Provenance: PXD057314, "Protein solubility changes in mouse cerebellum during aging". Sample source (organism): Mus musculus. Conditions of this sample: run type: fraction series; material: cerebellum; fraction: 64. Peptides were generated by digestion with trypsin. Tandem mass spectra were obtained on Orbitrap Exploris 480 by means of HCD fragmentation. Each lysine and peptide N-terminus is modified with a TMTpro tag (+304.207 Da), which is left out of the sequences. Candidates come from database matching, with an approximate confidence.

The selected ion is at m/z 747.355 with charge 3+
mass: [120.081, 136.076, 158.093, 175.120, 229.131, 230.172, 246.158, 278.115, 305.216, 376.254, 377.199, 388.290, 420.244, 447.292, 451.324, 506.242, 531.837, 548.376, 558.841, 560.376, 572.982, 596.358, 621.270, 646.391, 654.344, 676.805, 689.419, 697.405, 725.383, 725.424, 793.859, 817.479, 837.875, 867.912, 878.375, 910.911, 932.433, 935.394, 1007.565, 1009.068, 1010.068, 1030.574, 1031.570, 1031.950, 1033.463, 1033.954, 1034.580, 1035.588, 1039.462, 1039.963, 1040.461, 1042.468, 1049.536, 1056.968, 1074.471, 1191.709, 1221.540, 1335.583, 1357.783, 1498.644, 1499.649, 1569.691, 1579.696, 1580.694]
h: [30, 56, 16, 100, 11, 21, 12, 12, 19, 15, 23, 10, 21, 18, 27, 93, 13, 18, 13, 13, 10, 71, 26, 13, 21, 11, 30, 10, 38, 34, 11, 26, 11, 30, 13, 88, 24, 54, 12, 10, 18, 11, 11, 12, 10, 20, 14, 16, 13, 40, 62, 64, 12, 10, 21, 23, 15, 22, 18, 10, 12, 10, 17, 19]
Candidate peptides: {"DFSAYNFRGQEDEMAR": "99%"}
Formula: C90[13C]7H143N25[15N]2O32S
Matched intensity: 52%
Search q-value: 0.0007
Species: Mus musculus
Neutral mass: 2239.043 Da
Order not fixed by the main ion series: F2-S3, N6-R8, Q10-E11
Peak identities: Imm-F 120.081, Imm-Y 136.076, y1-NH3 158.093, y1 175.120, y2-NH3 229.131, y2 246.158, internal YN 278.115, whole tag 305.216, y3 377.199, b1 420.244, y4 506.242, y5 621.270, b3 654.344, y11++ 676.805, b4 725.383, y13++ 793.859, b12++ 867.912, y7 878.375, y15++ 910.911, b13++ 932.433, y8 935.394, b15++ 1033.463, y9-NH3 1074.471, y10-NH3 1221.540, y11-NH3 1335.583, y12-NH3 1498.644, y12-NH3 13C 1499.649, y13-NH3 1569.691